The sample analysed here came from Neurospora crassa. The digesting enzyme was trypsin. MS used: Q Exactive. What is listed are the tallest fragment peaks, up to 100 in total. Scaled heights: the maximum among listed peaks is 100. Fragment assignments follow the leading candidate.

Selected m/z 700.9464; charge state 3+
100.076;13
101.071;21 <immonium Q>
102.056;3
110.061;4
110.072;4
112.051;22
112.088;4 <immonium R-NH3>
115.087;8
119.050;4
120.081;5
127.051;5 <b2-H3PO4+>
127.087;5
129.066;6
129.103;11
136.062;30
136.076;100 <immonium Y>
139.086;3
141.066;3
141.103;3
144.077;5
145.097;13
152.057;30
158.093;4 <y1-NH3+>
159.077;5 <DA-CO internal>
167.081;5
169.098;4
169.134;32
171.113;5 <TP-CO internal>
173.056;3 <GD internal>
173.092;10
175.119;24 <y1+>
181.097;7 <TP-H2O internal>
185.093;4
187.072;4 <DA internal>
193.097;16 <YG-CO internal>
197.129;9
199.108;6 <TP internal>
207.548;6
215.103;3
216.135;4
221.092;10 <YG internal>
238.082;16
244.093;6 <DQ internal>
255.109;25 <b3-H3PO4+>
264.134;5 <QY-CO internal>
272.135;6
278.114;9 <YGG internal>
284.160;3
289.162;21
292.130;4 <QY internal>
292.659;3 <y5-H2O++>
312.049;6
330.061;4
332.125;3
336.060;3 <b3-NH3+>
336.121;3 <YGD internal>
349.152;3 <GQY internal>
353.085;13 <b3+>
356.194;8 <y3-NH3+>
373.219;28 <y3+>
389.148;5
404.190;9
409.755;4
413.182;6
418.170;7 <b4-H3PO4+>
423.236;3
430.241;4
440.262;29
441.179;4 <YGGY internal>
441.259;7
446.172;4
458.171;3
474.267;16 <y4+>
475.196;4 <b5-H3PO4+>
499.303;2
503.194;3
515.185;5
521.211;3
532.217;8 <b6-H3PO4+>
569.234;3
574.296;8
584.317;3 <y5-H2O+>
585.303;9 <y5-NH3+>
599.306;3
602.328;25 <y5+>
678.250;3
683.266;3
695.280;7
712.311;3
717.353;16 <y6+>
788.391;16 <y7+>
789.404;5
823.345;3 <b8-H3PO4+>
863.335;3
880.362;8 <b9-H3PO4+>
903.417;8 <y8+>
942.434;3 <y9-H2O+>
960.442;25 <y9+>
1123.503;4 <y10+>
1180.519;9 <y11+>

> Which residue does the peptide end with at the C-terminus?
That is arginine (R).

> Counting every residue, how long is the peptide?
A total of 19 residues.

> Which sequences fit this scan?
S(ph)GQYGGYQGYGDADQTPTR
Posterior probability: 0.99
Alternative assignments: nothing close

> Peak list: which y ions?
y1, y3, y4, y5, y6, y7, y8, y9, y10 and y11.

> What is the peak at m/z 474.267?
m/z 474.267 is assigned as y4+, that is, the last 4 residues (TPTR), charge 1+.